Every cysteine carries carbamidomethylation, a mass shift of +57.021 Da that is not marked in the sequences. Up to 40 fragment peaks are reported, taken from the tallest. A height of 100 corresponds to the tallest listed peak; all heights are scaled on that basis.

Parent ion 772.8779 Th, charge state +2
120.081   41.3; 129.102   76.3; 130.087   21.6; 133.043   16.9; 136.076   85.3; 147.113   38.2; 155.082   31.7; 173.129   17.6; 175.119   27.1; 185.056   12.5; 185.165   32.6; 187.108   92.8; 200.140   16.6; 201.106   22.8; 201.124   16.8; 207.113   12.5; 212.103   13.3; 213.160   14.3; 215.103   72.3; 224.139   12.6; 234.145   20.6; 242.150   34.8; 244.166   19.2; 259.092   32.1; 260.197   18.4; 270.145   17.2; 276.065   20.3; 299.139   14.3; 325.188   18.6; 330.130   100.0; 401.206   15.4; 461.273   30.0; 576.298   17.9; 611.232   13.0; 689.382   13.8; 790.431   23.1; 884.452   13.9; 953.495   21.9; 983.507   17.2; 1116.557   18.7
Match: AE[Methyl]DVYYTLDSNLK
Conf.: 90%
Molecular formula: C69H105N15O25; Calculated monoisotopic mass: 1543.7406 Da; Matched intensity: 57%; Bonds covered: 10 of 12; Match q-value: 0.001; From protein: Probable cytosol aminopeptidase (pepA, Q73QZ3); Protein positions: 39-51; Protein's organism: Treponema denticola; Neutral mass: 1543.741 Da
Labelled peaks: 129.10: y(1)-H2O, 130.09: y(1)-NH3, 136.08: imm(Y), 147.11: y(1), 187.11: a(2), 215.10: b(2), 259.09: int. E[Methyl]D, 260.20: y(2), 330.13: b(3), 461.27: y(4), 576.30: y(5), 689.38: y(6), 790.43: y(7), 953.50: y(8), 1116.56: y(9)

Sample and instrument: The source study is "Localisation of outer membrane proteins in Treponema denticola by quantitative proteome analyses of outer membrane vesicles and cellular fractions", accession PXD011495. Source species: Treponema denticola ATCC 35405. Experimental condition: strain: ATCC 35405. Proteins were subjected to digestion with trypsin. The measurements used Q Exactive as the mass spectrometer and HCD for fragmentation.